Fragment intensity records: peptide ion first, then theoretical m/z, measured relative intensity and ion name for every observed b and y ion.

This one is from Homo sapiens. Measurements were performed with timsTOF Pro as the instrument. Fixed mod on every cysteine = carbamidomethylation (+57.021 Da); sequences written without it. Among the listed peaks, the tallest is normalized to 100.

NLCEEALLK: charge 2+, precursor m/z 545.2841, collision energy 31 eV
975.518; 78 = y8+
862.434; 76 = y7+
717.287; 57 = b6+
702.403; 38 = y6+
573.361; 59 = y5+
444.318; 90 = y4+
373.281; 100 = y3+
260.197; 73 = y2+

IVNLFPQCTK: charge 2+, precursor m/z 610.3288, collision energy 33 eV
1106.566; 97 = y9+
1007.498; 96 = y8+
893.455; 40 = y7+
780.371; 84 = y6+
633.302; 97 = y5+
536.250; 100 = y4+
440.287; 67 = b4+

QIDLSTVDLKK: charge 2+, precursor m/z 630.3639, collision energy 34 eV
1131.662; 51 = y10+
1018.578; 30 = y9+
790.467; 100 = y7+
703.435; 43 = y6+
602.387; 47 = y5+
557.293; 26 = b5+
503.319; 35 = y4+
388.292; 39 = y3+
275.208; 40 = y2+
242.150; 36 = b2+

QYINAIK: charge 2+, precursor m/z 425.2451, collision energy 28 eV
721.424; 34 = y6+
703.377; 44 = b6+
590.293; 41 = b5+
558.361; 31 = y5+
445.277; 56 = y4+
331.234; 48 = y3+
260.197; 100 = y2+

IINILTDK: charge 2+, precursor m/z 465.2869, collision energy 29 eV
816.483; 60 = y7+
703.398; 100 = y6+
589.356; 27 = y5+
476.271; 57 = y4+
363.187; 31 = y3+
341.218; 29 = b3+

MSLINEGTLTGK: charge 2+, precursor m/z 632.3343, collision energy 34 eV
1132.621; 69 = y11+
1045.589; 14 = y10+
932.505; 33 = y9+
819.421; 100 = y8+
705.378; 34 = y7+
576.335; 37 = y6+
519.314; 48 = y5+
418.266; 25 = y4+
332.164; 33 = b3+
305.182; 43 = y3+

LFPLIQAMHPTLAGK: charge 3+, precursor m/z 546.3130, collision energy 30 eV
1166.635; 16 = y11+
1053.551; 43 = y10+
925.492; 63 = y9+
854.455; 23 = y8+
723.415; 47 = y7+
688.890; 42 = y13++
640.363; 100 = y12++
586.356; 35 = y6+
583.821; 18 = y11++
527.279; 71 = y10++
489.303; 40 = y5+
471.297; 47 = b4+
463.250; 48 = y9++
388.255; 29 = y4+
293.682; 87 = y6++
275.171; 50 = y3+
261.160; 33 = b2+

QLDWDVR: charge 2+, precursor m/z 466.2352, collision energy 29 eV
803.405; 16 = y6+
690.321; 26 = y5+
575.294; 22 = y4+
389.214; 33 = y3+
274.187; 100 = y2+

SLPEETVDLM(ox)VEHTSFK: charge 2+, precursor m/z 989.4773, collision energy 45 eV
1222.577; 88 = y10+
994.466; 59 = y8+
984.488; 42 = b9+
871.404; 77 = b8+
619.320; 50 = y5+
556.261; 8 = b5+
427.219; 100 = b4+

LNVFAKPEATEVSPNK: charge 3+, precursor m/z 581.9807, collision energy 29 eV
1071.583; 29 = b10+
1071.532; 100 = y10+
974.479; 33 = y9+
899.499; 76 = b8+
845.436; 23 = y8+
815.925; 61 = y15++
774.399; 58 = y7+
758.904; 34 = y14++
709.370; 69 = y13++
673.352; 42 = y6+
635.836; 59 = y12++
600.817; 41 = b11++
545.308; 26 = b5+
544.309; 43 = y5+
536.269; 53 = y10++
445.241; 36 = y4+
358.208; 35 = y3+
228.134; 18 = b2+

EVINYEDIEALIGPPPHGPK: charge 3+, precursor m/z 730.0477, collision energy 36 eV
1083.631; 31 = y11+
976.462; 15 = b8+
899.510; 96 = y9+
786.426; 90 = y8+
729.404; 46 = y7+
632.352; 40 = y6+
619.309; 45 = b5+
535.299; 100 = y5+

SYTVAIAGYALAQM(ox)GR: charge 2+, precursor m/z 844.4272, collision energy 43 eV
1437.752; 54 = y14+
1237.636; 44 = y12+
1166.599; 95 = y11+
1053.515; 48 = y10+
982.477; 100 = y9+
926.462; 55 = b9+
925.456; 37 = y8+
763.398; 33 = b8+
762.393; 62 = y7+
706.377; 60 = b7+
691.356; 52 = y6+
635.340; 50 = b6+
578.271; 73 = y5+
522.256; 73 = b5+
507.234; 73 = y4+
451.219; 61 = b4+
352.150; 42 = b3+
251.103; 45 = b2+

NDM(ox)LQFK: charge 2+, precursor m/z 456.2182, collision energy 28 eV
797.386; 80 = y6+
682.359; 80 = y5+
535.324; 83 = y4+
422.240; 99 = y3+
377.113; 73 = b3+
294.181; 100 = y2+

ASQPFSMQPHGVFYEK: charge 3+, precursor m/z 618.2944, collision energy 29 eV
1104.547; 54 = y9+
976.489; 100 = y8+
879.436; 42 = y7+
783.874; 82 = y13++
742.377; 53 = y6+
735.348; 86 = y12++
661.814; 48 = y11++
634.298; 50 = b12++
618.288; 83 = b6+
586.287; 45 = y4+
440.222; 48 = y7++
439.219; 7 = y3+